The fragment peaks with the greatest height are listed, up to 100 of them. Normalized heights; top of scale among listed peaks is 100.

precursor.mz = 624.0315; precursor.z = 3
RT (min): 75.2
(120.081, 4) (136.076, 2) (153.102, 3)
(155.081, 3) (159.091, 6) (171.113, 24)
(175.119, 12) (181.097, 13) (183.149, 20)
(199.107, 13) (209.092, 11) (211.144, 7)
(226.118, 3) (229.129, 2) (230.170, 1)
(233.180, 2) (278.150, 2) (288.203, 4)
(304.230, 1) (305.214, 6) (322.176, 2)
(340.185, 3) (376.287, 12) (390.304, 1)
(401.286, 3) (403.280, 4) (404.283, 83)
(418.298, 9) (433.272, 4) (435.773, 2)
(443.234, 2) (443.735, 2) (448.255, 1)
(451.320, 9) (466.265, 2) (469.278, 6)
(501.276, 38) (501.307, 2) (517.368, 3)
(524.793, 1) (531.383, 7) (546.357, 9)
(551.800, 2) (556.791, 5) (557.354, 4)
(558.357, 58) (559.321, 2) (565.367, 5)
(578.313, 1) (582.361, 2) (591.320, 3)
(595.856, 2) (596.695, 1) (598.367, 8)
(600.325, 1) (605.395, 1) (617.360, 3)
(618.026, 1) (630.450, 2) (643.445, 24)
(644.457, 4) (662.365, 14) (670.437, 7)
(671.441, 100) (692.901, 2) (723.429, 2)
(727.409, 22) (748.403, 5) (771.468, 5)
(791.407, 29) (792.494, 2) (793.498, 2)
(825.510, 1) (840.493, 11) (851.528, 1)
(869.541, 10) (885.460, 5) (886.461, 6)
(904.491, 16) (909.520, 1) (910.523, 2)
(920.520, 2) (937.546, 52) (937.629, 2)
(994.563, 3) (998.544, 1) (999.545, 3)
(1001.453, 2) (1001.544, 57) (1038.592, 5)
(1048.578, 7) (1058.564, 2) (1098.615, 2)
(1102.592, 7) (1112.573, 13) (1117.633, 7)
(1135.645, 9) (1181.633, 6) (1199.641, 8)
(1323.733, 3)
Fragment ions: y1+ +R 175.119, y2+ +L 288.203, y3+ +I 401.286, y5+ +NM(ox) 662.365, y6+ +E 791.407, y7+ +I 904.491, y8+ +P 1001.544, y8++ 501.276, y9+ +T 1102.592, y9++ 551.800, y10+ +P 1199.641, y10++ 600.325, b1+ +(tmtpro)-V 404.283, b3+ +PG 558.357, b4+ +L 671.441, b6+ +PT 869.541, y5-CH4SO+ 598.367, y6-CH4SO+ 727.409, y7-CH4SO+ 840.493, y8-CH4SO+ 937.546, y8-CH4SO++ 469.278, y9-CH4SO+ 1038.592, y10-CH4SO+ 1135.645, y10-H2O+ 1181.633, y10-H2O++ 591.320, b6-H2O+ 851.528, a1+ 376.287, a4+ 643.445, parent-H2O+++ 618.026, int. PG 155.081, int. GL 171.113, int. PT-H2O 181.097, int. LP-CO 183.149, int. PT 199.107, int. LP 211.144, int. PIE-H2O 322.176, int. PIE 340.185, int. PGLPT 466.265, whole tag 305.214
Match: (tmtpro)-VPGLPTPIENM(ox)ILR
Posterior probability: 99%
Theoretical neutral mass: 1869.0718 Da
Mass error: +0.4 ppm
Matched intensity: 77%
Bond coverage: 11 of 13
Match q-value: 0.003
Neutral mass: 1869.073 Da
Order not fixed by the main ion series: P2-G3, N10-M11

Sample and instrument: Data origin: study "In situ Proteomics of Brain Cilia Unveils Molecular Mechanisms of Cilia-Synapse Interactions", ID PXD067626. Species: Mus musculus. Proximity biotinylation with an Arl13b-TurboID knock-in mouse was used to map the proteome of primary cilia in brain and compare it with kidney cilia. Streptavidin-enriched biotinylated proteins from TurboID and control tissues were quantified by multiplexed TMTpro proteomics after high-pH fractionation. Sample details: extract: streptavidin-enriched biotinylated proteins; fraction: fraction 10. Digestion was done with trypsin. The spectra were recorded with HCD fragmentation.